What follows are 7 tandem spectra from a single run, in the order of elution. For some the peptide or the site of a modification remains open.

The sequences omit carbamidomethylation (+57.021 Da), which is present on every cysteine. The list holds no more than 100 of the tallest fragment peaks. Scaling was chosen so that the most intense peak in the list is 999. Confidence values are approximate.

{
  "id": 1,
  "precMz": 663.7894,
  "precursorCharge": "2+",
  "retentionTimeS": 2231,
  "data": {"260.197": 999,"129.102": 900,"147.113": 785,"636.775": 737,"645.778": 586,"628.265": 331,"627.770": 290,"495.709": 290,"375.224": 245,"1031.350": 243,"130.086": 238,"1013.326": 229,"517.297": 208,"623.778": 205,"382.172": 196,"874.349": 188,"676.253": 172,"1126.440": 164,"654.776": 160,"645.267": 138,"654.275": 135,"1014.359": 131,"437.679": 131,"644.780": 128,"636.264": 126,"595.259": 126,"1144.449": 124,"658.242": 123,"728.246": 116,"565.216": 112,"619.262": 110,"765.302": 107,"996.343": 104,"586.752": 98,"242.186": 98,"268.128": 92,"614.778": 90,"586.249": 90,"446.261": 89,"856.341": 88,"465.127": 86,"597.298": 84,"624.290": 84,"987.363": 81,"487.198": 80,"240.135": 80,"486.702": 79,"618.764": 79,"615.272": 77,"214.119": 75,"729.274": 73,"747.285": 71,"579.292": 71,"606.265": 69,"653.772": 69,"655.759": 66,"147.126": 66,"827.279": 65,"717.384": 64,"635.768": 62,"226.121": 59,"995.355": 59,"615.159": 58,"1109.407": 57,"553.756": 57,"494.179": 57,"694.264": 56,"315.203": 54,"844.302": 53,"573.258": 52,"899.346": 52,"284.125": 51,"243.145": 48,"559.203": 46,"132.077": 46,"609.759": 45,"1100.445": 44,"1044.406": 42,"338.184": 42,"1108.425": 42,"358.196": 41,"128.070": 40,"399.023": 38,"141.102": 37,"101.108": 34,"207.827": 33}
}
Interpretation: unknown
Observed mass: 1325.564 Da

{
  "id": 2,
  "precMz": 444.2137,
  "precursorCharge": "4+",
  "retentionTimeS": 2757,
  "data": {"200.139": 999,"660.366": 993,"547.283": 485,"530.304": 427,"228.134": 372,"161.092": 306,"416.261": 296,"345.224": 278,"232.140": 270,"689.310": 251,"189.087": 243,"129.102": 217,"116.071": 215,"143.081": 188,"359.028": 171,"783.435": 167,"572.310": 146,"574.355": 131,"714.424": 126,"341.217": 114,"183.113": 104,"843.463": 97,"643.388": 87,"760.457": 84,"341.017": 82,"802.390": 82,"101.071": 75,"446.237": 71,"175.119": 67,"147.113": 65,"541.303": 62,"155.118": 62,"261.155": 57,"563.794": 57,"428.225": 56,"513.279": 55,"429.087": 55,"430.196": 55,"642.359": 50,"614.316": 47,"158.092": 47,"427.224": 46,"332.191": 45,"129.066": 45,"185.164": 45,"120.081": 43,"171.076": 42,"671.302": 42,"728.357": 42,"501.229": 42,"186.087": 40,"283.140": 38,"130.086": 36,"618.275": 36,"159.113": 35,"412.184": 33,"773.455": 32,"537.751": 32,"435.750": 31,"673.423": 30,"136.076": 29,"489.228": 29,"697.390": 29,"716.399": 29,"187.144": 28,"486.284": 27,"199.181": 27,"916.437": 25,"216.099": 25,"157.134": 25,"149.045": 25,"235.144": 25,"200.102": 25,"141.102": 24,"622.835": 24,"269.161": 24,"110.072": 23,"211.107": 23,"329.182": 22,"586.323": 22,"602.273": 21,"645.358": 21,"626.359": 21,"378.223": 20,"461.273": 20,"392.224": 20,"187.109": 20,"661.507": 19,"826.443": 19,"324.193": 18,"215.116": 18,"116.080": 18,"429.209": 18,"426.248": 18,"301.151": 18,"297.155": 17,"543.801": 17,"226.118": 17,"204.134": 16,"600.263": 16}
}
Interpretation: no reliable match
Observed mass: 1772.826 Da
Several fragments fit a peptide of similar m/z: STGDKEALNAIGR (3+, m/z 444.57): y1+ 175.119, b2+ 189.087, y2+ 232.140, y3+ 345.224, y4+ 416.261, b5+ 489.228, y5+ 530.304, b6+ 618.275, y6+ 643.388, b7+ 689.310, y7+ 714.424, b8+ 802.390, y8+ 843.463, b9+ 916.437

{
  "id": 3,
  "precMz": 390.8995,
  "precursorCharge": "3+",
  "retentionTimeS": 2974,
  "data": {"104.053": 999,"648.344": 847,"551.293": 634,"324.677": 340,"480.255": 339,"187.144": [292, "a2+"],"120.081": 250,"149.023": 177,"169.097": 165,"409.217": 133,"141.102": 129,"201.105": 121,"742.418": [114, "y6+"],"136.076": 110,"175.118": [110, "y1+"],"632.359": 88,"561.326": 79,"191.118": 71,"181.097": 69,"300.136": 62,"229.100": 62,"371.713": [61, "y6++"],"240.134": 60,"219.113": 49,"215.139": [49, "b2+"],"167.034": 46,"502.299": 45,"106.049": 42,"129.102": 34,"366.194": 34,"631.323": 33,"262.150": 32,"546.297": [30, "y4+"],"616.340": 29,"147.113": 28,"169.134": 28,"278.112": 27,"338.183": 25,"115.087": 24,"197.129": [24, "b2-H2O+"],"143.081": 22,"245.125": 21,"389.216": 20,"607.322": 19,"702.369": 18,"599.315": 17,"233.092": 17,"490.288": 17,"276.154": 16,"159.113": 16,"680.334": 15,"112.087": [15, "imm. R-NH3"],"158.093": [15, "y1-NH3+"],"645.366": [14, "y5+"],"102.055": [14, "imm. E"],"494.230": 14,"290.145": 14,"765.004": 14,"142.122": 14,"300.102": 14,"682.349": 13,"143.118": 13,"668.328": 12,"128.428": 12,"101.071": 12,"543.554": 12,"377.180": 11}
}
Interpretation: TLTIPVKNER
Assignment confidence: medium, 80%
Observed mass: 1169.677 Da
Likely co-fragmented peptide: MPAAFSR (2+, m/z 390.20): b2+ 229.100, y2+ 262.150, b3+ 300.136, y3+ 409.217, y4+ 480.255, y5+ 551.293, y6+ 648.344

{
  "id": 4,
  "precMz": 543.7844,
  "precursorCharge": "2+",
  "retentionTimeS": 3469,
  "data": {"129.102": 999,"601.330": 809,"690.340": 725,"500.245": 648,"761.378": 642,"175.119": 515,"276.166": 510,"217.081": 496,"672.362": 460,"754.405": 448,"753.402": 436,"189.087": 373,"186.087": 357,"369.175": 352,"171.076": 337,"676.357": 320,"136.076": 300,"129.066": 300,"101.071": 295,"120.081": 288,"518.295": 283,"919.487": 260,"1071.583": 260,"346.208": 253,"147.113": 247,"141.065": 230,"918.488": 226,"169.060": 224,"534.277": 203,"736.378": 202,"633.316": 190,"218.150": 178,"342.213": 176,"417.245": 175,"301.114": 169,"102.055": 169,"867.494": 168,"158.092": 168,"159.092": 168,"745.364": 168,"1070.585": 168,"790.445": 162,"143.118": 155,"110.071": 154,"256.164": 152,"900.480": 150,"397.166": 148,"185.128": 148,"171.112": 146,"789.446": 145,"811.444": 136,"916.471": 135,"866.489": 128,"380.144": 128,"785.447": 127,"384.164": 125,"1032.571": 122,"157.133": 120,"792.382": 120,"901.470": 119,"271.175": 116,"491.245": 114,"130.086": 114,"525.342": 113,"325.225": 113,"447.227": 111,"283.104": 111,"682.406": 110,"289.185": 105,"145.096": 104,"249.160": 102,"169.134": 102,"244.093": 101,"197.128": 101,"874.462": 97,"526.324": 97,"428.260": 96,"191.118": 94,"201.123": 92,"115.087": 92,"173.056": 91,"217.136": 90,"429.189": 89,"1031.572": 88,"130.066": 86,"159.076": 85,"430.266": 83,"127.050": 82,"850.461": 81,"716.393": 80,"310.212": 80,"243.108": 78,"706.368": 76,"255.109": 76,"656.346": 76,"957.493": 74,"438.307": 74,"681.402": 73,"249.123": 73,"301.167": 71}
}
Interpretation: no reliable match
Observed mass: 1085.554 Da
Several fragments fit a peptide of similar m/z: ANGWKPVIAGDTAGAAK (3+, m/z 542.96): y1+ 147.113, b2+ 186.087, y2+ 218.150, b3+ 243.108, y3+ 289.185, y4+ 346.208, y5+ 417.245, b4+ 429.189, y6+ 518.295, y7+ 633.316, y8+ 690.340, b7+ 753.402, y9+ 761.378, b8+ 866.489, y10+ 874.462, y12+ 1070.585

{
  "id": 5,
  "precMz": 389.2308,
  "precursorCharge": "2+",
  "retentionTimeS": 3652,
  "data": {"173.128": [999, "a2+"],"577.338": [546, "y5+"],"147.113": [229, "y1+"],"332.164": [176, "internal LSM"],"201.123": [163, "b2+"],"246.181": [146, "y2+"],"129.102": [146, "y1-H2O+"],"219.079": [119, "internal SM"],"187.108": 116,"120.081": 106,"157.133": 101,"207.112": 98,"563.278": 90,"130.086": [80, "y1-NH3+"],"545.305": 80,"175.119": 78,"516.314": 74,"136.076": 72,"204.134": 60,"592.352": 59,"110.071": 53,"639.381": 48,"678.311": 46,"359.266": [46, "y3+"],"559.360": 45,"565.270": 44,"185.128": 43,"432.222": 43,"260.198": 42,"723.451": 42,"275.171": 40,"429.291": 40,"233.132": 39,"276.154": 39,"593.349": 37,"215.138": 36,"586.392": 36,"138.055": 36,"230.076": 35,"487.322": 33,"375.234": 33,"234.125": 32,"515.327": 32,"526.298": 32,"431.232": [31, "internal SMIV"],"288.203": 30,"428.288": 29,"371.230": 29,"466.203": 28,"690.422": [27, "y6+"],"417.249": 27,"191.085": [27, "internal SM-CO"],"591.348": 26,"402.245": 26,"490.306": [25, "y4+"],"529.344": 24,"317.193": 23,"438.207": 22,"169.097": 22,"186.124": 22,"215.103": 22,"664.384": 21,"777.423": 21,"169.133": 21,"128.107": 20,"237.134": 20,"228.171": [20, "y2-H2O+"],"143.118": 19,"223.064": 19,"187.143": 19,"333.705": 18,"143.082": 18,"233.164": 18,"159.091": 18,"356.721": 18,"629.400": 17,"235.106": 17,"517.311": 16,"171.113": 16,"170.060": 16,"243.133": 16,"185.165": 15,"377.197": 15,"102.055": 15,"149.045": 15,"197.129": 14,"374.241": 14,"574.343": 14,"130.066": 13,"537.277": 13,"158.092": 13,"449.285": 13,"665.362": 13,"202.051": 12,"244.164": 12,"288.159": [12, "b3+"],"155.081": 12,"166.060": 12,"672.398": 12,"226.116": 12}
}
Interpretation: SLSMIVK
Assignment confidence: fairly high, 90%
Formula: C34H64N8O10S | Precursor mass error: +0.6 ppm | Observed mass: 776.447 Da
Likely co-fragmented peptide: IGGDVHVLVAGK (3+, m/z 388.90): b2+ 171.113, y2+ 204.134, y3+ 275.171, y4+ 374.241, y5+ 487.322, y6+ 586.392, y7+ 723.451

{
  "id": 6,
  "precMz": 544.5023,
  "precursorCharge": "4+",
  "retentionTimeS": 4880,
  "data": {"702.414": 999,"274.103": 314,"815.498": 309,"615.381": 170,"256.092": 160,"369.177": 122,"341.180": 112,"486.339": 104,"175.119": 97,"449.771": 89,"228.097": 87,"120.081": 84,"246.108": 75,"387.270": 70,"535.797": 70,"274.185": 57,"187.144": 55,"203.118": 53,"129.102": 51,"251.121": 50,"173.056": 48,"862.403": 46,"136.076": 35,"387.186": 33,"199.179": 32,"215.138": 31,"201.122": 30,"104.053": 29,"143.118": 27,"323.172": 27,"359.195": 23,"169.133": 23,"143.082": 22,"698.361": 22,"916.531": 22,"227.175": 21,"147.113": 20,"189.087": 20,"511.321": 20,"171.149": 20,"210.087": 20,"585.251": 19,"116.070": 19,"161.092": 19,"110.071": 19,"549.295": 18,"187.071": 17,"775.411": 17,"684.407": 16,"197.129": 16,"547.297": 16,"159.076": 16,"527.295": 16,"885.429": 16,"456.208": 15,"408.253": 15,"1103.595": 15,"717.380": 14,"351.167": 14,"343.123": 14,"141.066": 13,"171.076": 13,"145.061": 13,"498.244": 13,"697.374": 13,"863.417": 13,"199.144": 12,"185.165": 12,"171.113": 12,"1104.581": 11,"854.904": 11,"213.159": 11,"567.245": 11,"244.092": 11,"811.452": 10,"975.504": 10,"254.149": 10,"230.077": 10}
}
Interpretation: unidentified
Observed mass: 2173.980 Da
Several fragments fit a peptide of similar m/z: DGTISEVLVR (2+, m/z 544.80): b2+ 173.056, y1+ 175.119, b3+ 274.103, b4+ 387.186, y3+ 387.270, y4+ 486.339, y5+ 615.381, y6+ 702.414, y7+ 815.498

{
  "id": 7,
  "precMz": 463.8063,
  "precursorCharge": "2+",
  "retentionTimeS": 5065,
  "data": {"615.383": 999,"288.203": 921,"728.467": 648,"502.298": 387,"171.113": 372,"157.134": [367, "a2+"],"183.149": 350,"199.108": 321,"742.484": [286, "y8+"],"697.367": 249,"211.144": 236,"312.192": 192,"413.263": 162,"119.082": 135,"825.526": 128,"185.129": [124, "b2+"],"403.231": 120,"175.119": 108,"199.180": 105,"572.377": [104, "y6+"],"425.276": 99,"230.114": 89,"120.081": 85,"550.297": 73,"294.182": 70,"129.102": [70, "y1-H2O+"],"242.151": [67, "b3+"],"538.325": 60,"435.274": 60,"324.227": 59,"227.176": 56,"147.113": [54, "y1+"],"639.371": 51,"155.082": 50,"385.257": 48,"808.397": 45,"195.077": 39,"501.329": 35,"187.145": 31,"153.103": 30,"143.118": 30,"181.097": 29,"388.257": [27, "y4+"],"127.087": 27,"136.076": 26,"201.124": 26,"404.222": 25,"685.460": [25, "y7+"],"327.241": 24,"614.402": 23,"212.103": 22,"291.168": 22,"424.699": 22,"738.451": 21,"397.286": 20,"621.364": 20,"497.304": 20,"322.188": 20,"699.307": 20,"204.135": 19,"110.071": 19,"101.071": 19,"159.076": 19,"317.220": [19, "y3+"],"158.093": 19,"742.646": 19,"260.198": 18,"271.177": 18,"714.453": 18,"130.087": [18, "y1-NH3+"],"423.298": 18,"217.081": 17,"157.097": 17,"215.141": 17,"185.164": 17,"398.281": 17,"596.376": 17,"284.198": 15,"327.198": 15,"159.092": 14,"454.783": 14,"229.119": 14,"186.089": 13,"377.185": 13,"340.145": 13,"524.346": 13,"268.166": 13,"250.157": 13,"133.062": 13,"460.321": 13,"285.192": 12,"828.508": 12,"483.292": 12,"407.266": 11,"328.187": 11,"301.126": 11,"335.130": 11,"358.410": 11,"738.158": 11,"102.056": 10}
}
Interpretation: ALGLALAAVK
Assignment confidence: medium, 70%
Observed mass: 925.598 Da
Likely co-fragmented peptide: TPILVDLR (2+, m/z 463.79): y1+ 175.119, b2+ 199.108, y2+ 288.203, b3+ 312.192, y3+ 403.231, b4+ 425.276, y4+ 502.298, b5+ 524.346, y5+ 615.383, b6+ 639.371, y6+ 728.467, y7+ 825.526

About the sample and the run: Peptides were produced with trypsin as the protease. Tandem mass spectra were obtained on Orbitrap Exploris 480 by means of HCD fragmentation.